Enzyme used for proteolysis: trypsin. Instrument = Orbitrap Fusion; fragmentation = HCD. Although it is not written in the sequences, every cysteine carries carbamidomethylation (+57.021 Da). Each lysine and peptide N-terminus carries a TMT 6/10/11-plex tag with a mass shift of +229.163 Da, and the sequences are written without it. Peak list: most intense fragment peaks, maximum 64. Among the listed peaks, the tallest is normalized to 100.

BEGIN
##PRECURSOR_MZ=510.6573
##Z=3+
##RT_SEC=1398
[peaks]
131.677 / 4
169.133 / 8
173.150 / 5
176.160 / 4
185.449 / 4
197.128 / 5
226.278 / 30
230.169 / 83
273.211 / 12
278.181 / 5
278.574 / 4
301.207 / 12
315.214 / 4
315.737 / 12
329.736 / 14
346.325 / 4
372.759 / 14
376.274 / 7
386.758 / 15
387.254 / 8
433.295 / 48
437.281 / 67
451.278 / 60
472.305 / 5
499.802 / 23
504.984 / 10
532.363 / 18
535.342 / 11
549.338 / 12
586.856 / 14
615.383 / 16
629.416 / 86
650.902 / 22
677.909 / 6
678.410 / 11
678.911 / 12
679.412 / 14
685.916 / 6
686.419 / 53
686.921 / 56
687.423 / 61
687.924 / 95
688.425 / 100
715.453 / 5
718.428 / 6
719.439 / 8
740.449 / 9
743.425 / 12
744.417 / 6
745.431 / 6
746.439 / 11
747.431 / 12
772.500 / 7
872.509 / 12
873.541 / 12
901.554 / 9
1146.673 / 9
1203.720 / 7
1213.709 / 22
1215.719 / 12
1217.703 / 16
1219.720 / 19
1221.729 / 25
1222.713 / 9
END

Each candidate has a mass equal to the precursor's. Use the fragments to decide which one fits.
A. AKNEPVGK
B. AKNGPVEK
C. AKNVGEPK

Option: A; peptide: AKNEPVGK.

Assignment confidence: 99%
Assigned peaks: y4 (629.416) | cleaved tag (230.169) | b4^2+ (451.278) | y2 (433.295) | b5^2+ (499.802) | y3 (532.363) | y7^2+ (615.383) | b3^2+ (386.758) | b2^2+ (329.736) | b1 (301.207) | b6^2+ (549.338) | y6 (872.509) | a1 (273.211) | precursor-NH3^3+ (504.984) | b4 (901.554) | y5-H2O (740.449) | b3 (772.500) | y1 (376.274) | y4^2+ (315.214)